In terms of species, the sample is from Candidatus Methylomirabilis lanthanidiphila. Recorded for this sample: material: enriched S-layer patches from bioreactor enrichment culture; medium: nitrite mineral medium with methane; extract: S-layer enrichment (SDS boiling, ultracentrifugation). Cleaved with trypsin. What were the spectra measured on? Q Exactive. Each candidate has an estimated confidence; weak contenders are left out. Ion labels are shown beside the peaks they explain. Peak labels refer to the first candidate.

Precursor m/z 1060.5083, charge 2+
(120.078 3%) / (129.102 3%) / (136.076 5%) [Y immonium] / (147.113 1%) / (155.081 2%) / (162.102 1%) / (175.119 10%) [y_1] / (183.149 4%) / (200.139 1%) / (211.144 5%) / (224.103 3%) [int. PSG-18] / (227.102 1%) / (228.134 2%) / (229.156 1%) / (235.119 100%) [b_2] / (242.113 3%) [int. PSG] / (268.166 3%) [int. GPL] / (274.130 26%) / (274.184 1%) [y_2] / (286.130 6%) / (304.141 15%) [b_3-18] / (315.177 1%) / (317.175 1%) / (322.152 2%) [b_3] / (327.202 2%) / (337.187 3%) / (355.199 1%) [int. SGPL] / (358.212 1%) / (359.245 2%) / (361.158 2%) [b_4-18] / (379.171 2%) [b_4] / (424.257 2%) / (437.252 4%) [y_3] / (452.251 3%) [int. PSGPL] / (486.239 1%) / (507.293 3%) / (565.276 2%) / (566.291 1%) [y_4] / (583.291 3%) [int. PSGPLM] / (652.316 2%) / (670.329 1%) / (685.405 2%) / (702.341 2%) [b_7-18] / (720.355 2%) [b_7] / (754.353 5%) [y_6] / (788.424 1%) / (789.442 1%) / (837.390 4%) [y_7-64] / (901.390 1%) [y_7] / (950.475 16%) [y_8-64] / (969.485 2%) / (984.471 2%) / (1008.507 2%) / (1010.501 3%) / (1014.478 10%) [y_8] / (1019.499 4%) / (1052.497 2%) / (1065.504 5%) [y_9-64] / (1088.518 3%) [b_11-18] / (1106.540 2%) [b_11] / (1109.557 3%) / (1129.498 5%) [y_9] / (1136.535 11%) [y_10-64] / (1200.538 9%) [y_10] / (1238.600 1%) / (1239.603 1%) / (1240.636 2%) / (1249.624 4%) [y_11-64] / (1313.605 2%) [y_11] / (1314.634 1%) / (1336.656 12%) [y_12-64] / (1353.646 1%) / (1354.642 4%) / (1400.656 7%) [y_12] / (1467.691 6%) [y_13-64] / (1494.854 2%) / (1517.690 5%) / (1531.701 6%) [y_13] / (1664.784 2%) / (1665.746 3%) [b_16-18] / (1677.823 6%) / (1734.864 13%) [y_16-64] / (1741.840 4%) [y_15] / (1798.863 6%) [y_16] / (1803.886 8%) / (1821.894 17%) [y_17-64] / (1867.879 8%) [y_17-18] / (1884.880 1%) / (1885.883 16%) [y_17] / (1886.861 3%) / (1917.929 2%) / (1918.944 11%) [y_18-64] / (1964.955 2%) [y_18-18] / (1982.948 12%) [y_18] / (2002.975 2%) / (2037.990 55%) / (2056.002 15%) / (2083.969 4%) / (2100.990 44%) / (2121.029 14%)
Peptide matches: {"HPSGPLMSIADLM(+15.99)GMEYVR": 0.98}
PTMs: oxidation on M13 | Molecular formula: C91H146N24O28S3 | Mass error: +5.7 ppm | Matched intensity: 57% | Bonds covered: 16 of 18 | Protein: Ammonia monooxygenase (MELA_02442, A0A564ZNC4) | Order taken from the database: P5-L6, G14-M15